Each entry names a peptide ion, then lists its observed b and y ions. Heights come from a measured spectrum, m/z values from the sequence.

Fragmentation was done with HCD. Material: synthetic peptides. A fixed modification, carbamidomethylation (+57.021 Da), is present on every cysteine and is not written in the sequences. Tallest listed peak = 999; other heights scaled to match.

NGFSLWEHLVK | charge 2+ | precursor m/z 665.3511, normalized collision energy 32
147.113 390 <y1>
172.072 919 <b2>
246.181 260 <y2>
319.140 999 <b3>
359.265 180 <y3>
406.172 150 <b4>
406.227 50 <y6^2>
462.769 100 <y7^2>
486.222 20 <b8^2>
496.324 470 <y4>
506.285 180 <y8^2>
519.256 20 <b5>
579.819 150 <y9^2>
608.330 180 <y10^2>
625.367 380 <y5>
705.336 20 <b6>
811.446 879 <y6>
834.378 20 <b7>
924.530 380 <y7>
971.437 70 <b8>
1011.562 959 <y8>
1084.521 90 <b9>
1158.631 130 <y9>
1183.589 70 <b10>
1215.652 50 <y10>

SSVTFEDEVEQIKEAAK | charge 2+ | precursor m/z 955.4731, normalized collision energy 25
147.113 260 <y1>
175.071 50 <b2>
218.150 260 <y2>
274.140 170 <b3>
289.187 330 <y3>
375.187 400 <b4>
418.230 390 <y4>
522.256 140 <b5>
546.325 549 <y5>
630.328 70 <y11^2>
651.298 120 <b6>
659.409 210 <y6>
694.849 170 <y12^2>
766.325 230 <b7>
768.383 400 <y13^2>
787.467 310 <y7>
811.383 50 <b14^2>
818.907 999 <y14^2>
868.441 410 <y15^2>
895.368 100 <b8>
911.957 90 <y16^2>
916.510 579 <y8>
994.436 130 <b9>
1015.578 390 <y9>
1123.479 140 <b10>
1144.621 330 <y10>
1259.648 709 <y11>
1364.622 150 <b12>
1388.690 659 <y12>
1535.759 290 <y13>
1621.759 100 <b14>
1636.807 340 <y14>
1692.796 70 <b15>
1763.833 110 <b16>

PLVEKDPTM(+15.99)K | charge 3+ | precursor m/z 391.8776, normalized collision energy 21
147.113 30 <y1>
211.144 260 <b2>
246.628 310 <y4^2>
284.179 20 <b5^2>
294.148 40 <y2>
304.141 120 <y5^2>
310.213 70 <b3>
341.692 999 <b6^2>
368.189 70 <y6^2>
390.219 20 <b7^2>
395.196 70 <y3>
432.710 70 <y7^2>
439.255 100 <b4>
440.742 10 <b8^2>
482.244 739 <y8^2>
492.249 739 <y4>
514.260 20 <b9^2>
538.786 549 <y9^2>
567.350 60 <b5>
607.276 120 <y5>
682.377 70 <b6>
735.371 60 <y6>
864.413 50 <y7>

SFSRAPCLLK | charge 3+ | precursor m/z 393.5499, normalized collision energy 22
147.113 30 <y1>
235.108 50 <b2>
260.197 10 <y2>
429.255 20 <y7^2>
472.771 999 <y8^2>
546.305 170 <y9^2>
630.364 10 <y5>

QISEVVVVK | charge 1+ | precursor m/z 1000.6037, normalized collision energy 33
147.113 130 <y1>
242.150 320 <b2>
246.181 180 <y2>
329.182 150 <b3>
345.250 270 <y3>
444.318 500 <y4>
458.225 639 <b4>
543.386 260 <y5>
557.293 999 <b5>
656.361 919 <b6>
755.430 290 <b7>
759.461 190 <y7>
854.498 100 <b8>

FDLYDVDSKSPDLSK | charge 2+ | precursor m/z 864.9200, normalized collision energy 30
147.113 220 <y1>
234.145 539 <y2>
263.103 919 <b2>
347.229 370 <y3>
376.187 949 <b3>
462.256 70 <y4>
488.751 40 <y9^2>
538.285 140 <y10^2>
539.250 100 <b4>
559.309 789 <y5>
595.799 230 <y11^2>
646.341 659 <y6>
654.277 330 <b5>
677.330 629 <y12^2>
691.809 20 <b12^2>
733.872 759 <y13^2>
753.345 120 <b6>
774.436 210 <y7>
791.386 270 <y14^2>
861.468 629 <y8>
868.372 100 <b7>
955.404 40 <b8>
976.495 999 <y9>
1075.563 529 <y10>
1083.499 50 <b9>
1170.531 170 <b10>
1190.590 929 <y11>
1353.653 440 <y12>
1382.611 130 <b12>
1466.737 80 <y13>
1495.695 70 <b13>
1581.764 30 <y14>
1582.727 30 <b14>

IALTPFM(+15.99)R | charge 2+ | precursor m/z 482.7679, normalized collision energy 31
175.119 40 <y1>
185.128 809 <b2>
283.641 360 <y4^2>
298.213 170 <b3>
334.165 50 <y5^2>
399.260 90 <b4>
469.223 40 <y3>
566.276 999 <y4>
667.323 569 <y5>
780.407 589 <y6>
851.444 380 <y7>